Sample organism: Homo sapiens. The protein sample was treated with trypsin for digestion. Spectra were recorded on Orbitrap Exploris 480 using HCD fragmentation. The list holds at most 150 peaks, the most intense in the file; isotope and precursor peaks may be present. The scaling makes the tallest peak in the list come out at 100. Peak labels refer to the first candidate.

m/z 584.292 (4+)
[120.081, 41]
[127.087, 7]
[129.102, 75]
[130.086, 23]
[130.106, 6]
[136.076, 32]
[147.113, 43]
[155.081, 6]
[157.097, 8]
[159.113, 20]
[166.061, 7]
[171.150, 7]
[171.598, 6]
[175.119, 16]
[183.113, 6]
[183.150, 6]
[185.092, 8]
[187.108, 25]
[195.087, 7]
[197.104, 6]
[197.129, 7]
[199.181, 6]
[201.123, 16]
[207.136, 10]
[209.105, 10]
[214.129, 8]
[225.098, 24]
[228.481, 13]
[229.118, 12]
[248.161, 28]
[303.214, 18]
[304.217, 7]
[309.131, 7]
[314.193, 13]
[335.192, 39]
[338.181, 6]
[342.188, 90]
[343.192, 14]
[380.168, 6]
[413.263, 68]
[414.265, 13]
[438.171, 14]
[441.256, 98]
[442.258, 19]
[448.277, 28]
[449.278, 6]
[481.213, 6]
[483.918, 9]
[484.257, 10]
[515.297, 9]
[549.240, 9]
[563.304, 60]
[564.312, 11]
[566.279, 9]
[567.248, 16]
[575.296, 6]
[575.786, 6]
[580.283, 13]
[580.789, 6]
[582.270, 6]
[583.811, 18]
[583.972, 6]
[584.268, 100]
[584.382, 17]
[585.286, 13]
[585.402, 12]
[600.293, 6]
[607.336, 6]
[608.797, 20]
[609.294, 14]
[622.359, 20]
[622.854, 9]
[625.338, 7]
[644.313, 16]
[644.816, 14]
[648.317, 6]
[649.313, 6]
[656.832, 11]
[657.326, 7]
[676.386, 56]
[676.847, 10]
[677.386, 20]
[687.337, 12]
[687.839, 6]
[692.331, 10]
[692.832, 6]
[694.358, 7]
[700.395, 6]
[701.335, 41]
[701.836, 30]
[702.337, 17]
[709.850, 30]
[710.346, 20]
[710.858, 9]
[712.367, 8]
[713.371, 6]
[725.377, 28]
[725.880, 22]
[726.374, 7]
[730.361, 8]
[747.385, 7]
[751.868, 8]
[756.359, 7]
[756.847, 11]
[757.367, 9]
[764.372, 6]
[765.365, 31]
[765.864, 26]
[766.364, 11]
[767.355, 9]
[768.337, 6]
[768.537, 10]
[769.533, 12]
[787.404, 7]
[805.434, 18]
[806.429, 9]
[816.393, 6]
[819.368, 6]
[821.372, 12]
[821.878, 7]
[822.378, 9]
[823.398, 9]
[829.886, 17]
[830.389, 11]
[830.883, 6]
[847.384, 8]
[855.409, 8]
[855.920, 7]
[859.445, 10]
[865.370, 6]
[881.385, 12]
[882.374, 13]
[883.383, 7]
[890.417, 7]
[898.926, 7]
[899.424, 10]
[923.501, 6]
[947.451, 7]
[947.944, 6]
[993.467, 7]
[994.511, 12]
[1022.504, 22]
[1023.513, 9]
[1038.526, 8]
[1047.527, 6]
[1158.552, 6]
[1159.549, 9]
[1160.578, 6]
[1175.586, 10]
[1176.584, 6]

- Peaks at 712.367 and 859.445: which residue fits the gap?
  Observed 147.078, residue mass 147.068, matched to phenylalanine (F).

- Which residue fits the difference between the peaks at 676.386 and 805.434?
  Peak-to-peak difference 129.048; matches glutamate (E), residue mass 129.043.

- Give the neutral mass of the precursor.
  2333.139 Da; that is (m/z − 1.00728) times 4.

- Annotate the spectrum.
  147.113 = y1, 248.161 = y2, 335.192 = y3, 448.277 = y4, 563.304 = y5, 676.386 = y6, 805.434 = y7, 1047.527 = y9, 1175.586 = y11, 656.832 = y12 2+, 855.409 = y15 2+, 898.926 = y16 2+, 947.451 = y17 2+, 214.129 = b2, 342.188 = b3, 171.598 = b3 2+, 441.256 = b4, 625.338 = b6, 712.367 = b7, 859.445 = b8, 1022.504 = b9, 580.283 = b10 2+, 608.797 = b11 2+, 644.313 = b12 2+, 701.335 = b13 2+, 765.365 = b14 2+, 829.886 = b15 2+, 129.102 = y1-H2O, 130.086 = y1-NH3, 1158.552 = y11-NH3, 648.317 = y12-NH3 2+, 890.417 = y16-NH3 2+, 197.104 = b2-NH3, 607.336 = b6-H2O, 694.358 = b7-H2O, 692.331 = b13-H2O 2+, 756.359 = b14-H2O 2+, 756.847 = b14-NH3 2+, 821.372 = b15-NH3 2+, 314.193 = a3, 413.263 = a4, 994.511 = a9, 157.097 = internal PS-CO, 183.113 = internal LS-H2O, 185.092 = internal PS, 195.087 = internal HG, 197.129 = internal VP, 201.123 = internal LS, 229.118 = internal LD, 380.168 = internal HGAN, 120.081 = F immonium, 136.076 = Y immonium, 130.106 = y1-H2O M+1, 343.192 = b3 M+1, 414.265 = a4 M+1, 442.258 = b4 M+1, 449.278 = y4 M+1, 564.312 = y5 M+1, 580.789 = b10 2+ M+1, 609.294 = b11 2+ M+1, 644.816 = b12 2+ M+1, 677.386 = y6 M+1, 692.832 = b13-H2O 2+ M+1, 701.836 = b13 2+ M+1, 702.337 = b13 2+ M+2, 713.371 = b7 M+1, 765.864 = b14 2+ M+1, 766.364 = b14 2+ M+2, 821.878 = b15-NH3 2+ M+1, 822.378 = b15-NH3 2+ M+2, 830.389 = b15 2+ M+1, 830.883 = b15 2+ M+2, 899.424 = y16 2+ M+1, 947.944 = y17 2+ M+1, 1023.513 = b9 M+1, 1176.584 = y11 M+1

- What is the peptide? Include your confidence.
  RGQVPSSFYHGANQELDLSTK
How sure: confident